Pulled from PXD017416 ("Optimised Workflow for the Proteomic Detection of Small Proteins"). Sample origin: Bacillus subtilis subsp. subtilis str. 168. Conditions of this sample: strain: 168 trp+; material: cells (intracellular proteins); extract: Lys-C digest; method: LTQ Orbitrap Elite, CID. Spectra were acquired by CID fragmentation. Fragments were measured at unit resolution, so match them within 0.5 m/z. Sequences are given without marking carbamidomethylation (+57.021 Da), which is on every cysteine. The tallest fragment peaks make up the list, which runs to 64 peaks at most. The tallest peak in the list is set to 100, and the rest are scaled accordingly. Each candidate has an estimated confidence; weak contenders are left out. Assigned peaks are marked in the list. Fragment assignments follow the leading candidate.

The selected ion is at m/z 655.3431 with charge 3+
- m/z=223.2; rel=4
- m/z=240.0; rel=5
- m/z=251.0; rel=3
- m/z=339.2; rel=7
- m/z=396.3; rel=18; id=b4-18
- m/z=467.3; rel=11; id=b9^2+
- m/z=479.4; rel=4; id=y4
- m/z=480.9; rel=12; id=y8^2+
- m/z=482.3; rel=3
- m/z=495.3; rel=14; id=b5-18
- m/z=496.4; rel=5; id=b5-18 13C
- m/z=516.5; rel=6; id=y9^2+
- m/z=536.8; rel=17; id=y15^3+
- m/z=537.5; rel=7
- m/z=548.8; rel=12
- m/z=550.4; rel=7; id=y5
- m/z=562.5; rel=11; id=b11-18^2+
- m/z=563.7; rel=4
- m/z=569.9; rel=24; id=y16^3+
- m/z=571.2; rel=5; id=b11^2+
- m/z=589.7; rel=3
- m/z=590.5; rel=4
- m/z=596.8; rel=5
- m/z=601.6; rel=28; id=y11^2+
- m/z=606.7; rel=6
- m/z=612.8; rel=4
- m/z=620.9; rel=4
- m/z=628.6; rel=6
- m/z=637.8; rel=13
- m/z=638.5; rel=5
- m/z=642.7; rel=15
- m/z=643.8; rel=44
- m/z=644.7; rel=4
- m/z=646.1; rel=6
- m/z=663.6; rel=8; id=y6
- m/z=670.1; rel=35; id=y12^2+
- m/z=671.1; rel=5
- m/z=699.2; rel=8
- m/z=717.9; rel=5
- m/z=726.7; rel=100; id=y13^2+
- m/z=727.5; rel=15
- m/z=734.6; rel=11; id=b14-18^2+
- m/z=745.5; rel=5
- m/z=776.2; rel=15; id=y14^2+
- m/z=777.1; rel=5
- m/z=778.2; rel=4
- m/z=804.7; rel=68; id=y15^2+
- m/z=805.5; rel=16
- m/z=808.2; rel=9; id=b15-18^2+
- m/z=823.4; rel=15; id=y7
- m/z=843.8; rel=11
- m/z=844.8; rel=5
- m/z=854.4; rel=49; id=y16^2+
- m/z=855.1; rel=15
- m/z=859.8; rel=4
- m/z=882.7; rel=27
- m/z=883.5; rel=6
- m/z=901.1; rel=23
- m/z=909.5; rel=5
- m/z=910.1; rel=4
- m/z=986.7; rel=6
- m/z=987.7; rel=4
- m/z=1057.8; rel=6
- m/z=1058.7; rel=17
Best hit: EQVGVIHGIAHCIAFANK (99%)
Modifications: only the fixed ones
Chemical formula: C87H138N26O24S
Theoretical neutral mass: 1963.0098 Da
Mass error: -1.2 ppm
Bonds covered: 12 of 17
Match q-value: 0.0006
Organism: Bacillus subtilis
Observed mass: 1963.007 Da
Stretches of unproven order: E1-Q2, G8-I9, F15-K18